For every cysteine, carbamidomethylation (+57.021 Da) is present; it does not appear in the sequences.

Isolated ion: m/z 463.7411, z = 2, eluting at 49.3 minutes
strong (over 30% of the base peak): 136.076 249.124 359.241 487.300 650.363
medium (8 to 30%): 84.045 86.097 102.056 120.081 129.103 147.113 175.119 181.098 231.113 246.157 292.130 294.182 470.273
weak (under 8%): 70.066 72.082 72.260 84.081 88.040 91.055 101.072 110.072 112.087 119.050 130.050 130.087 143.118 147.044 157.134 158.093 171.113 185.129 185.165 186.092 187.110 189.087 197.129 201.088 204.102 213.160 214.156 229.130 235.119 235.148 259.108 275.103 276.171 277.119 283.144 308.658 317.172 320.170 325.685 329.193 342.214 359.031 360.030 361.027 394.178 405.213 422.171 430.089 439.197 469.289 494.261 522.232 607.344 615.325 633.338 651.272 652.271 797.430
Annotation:
- imm Y, 136.076
- y3, 359.241
- y4, 487.300
- y5, 650.363
- a2, 249.124
- imm F, 120.081
- y2, 246.157
- y1, 175.119
- y4-NH3, 470.273
- imm L/I, 86.097
- YQ internal, 292.130
- a1, 102.056
- imm E-H2O, 84.045
- imm Q, 101.072
- y2-NH3, 229.130
- b2-H2O, 259.108
- b2, 277.119
- y4-H2O, 469.289
- y5-NH3, 633.338
- b3-H2O, 422.171
- y5-NH3++, 317.172
- y1-NH3, 158.093
- IA internal, 185.129
- y5++, 325.685
- FYQ internal, 439.197
- YQI internal, 405.213
- y3-NH3, 342.214
- y6, 797.430
- imm R-NH3, 112.087
- IA-CO internal, 157.134
Matches:
* EFYQIAR: 99%
Molecular formula: C43H63N11O12
Precursor mass error: +2.0 ppm
Bonds covered: 6 of 6
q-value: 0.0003
Protein match: Putative membrane protein (PBR_2084, D8DY48)
Position in protein: 253-259
Organism: Segatella baroniae
Order not shown by the fragments: none

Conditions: Sample from Segatella baroniae B14. Protease: trypsin. The instrument was Q Exactive HF, and the fragmentation method was HCD.